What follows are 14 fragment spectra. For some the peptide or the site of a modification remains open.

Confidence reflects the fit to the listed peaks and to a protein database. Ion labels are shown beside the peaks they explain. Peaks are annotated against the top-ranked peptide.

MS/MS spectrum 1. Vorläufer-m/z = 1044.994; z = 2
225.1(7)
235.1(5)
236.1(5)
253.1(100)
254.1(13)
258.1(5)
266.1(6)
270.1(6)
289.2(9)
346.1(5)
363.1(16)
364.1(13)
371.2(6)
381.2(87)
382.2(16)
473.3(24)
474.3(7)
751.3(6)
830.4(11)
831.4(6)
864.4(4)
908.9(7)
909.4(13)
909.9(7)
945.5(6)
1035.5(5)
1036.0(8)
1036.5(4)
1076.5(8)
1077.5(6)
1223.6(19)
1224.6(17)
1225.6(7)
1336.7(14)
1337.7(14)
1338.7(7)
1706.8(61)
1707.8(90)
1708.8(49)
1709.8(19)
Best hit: no confident match

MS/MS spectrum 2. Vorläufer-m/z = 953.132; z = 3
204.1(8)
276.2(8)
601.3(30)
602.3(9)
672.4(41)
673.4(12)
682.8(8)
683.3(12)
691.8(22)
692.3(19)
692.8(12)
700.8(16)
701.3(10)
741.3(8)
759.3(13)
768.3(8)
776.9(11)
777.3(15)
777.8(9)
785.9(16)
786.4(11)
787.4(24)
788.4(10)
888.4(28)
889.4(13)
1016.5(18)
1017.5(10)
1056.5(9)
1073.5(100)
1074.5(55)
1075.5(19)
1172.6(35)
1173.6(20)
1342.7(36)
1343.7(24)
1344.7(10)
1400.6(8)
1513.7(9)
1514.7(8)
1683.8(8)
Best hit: unknown

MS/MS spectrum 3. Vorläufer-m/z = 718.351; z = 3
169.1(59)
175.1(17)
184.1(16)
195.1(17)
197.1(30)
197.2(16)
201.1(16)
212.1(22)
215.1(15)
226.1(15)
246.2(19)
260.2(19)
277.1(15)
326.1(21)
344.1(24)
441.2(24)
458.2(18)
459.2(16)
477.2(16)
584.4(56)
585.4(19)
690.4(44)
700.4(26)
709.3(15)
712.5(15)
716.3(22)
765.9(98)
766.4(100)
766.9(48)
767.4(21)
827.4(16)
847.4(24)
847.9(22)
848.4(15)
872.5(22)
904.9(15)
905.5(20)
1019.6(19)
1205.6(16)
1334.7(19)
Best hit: unidentified

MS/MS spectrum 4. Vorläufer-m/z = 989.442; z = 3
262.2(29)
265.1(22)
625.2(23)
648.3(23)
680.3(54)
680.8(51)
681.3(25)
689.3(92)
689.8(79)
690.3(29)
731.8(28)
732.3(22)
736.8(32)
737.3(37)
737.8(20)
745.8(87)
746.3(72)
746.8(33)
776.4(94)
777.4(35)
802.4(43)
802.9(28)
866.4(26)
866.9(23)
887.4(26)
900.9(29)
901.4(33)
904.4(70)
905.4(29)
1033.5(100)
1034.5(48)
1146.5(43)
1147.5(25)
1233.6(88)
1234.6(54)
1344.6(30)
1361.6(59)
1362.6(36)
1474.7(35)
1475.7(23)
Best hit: unidentified

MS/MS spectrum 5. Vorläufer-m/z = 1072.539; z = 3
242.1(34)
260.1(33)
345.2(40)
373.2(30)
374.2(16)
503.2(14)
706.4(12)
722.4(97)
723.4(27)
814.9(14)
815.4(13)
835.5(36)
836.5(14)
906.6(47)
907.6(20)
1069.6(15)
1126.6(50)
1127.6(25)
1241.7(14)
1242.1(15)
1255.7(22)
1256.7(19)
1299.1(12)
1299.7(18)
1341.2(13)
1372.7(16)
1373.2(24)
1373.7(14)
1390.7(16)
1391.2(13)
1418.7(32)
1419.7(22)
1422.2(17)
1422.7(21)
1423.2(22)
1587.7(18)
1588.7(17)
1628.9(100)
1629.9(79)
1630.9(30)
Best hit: no confident match

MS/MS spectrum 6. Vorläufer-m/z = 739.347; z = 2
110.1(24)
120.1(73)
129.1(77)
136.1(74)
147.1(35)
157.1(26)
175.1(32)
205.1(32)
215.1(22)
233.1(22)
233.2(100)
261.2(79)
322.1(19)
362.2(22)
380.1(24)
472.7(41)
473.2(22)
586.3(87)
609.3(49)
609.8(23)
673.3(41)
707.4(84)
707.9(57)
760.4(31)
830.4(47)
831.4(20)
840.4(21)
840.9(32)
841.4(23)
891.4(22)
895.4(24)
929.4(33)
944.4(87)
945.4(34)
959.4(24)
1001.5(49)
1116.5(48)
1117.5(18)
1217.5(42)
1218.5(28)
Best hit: unidentified

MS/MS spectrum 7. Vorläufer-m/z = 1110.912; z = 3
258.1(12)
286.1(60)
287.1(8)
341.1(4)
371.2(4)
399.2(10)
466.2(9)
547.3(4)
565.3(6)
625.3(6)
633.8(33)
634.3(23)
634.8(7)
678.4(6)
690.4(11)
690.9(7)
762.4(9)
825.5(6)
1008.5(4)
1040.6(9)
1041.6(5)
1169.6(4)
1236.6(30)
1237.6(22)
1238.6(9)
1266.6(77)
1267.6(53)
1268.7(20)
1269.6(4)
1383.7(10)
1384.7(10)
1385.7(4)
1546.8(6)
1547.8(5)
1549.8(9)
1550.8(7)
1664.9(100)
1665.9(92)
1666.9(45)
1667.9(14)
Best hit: no confident match

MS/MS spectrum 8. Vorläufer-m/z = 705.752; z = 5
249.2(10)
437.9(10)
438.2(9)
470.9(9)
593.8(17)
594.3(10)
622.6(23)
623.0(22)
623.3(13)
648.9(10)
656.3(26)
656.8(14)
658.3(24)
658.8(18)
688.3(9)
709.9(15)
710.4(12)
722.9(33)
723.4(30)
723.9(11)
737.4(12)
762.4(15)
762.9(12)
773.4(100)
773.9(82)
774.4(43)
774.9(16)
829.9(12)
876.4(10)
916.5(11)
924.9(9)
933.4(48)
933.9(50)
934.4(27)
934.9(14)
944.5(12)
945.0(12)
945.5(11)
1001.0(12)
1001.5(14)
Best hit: unassigned

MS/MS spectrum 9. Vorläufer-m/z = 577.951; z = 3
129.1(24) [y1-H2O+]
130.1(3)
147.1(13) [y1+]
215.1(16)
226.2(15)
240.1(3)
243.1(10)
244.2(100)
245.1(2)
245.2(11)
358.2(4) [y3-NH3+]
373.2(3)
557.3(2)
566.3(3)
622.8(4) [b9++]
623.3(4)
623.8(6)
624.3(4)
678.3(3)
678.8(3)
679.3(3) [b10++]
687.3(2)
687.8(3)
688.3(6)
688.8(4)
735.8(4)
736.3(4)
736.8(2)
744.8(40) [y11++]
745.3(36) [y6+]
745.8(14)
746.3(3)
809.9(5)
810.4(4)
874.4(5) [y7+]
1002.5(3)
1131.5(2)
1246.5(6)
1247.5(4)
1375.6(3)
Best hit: MLRTLY[Phospho]EQEIEVK
How sure: 0.55
Close rivals: MLRT[Phospho]LYEQEIEVK (prob. 0.40)
Too few site-determining ions to place the modification firmly.

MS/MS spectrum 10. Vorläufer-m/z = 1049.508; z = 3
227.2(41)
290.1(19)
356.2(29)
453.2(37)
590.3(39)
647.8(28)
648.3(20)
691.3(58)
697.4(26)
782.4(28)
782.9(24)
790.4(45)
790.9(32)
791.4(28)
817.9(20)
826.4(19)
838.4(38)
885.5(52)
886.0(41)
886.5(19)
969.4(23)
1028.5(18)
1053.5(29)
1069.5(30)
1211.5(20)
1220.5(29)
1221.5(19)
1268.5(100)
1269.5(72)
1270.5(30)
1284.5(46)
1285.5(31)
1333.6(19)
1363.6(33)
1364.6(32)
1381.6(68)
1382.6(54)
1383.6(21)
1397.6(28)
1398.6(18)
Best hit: unidentified

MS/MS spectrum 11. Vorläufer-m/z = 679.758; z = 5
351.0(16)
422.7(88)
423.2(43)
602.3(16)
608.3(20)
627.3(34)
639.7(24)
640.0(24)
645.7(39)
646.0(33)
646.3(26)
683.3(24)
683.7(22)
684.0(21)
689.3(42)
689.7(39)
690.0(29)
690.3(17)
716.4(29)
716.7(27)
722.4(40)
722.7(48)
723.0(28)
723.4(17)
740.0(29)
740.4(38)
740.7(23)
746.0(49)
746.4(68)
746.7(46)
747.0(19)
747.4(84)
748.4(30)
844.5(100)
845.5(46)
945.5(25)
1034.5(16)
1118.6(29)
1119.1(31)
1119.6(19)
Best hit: none found

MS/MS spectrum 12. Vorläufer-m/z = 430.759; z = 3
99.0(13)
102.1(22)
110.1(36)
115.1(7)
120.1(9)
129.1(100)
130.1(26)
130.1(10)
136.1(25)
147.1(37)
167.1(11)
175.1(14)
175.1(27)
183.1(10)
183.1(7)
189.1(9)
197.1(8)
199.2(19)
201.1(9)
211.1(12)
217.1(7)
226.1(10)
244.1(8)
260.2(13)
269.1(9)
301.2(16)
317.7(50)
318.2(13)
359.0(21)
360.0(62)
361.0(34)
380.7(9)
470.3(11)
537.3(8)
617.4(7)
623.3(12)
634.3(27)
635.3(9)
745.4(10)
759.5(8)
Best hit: unassigned

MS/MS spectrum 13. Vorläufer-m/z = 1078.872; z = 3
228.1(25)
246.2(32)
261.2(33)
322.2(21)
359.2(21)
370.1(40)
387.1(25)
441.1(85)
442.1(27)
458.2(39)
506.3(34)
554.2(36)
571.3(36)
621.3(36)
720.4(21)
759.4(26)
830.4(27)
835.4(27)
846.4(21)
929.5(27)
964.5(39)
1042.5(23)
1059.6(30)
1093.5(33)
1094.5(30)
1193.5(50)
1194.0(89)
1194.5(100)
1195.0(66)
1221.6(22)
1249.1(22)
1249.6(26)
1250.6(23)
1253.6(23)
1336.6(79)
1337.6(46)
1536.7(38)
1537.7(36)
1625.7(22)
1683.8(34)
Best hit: no confident match

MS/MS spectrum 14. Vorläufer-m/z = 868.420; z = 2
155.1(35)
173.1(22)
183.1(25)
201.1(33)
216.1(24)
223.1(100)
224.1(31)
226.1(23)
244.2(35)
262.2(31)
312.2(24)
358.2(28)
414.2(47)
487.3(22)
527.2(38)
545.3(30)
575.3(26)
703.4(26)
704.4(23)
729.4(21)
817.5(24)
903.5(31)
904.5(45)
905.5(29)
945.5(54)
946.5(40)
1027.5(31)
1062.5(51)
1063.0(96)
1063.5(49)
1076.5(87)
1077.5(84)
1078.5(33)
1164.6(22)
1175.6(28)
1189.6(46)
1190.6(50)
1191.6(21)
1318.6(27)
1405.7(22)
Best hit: unidentified

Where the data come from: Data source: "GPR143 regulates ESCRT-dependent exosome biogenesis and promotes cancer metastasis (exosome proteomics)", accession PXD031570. The sample originates from Homo sapiens. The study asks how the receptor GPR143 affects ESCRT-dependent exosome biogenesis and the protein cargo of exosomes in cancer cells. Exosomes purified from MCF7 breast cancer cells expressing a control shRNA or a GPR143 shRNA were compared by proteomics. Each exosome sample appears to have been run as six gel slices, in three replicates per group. Mass spectrometer: Q Exactive. Fragment m/z values are accurate only to about 0.5.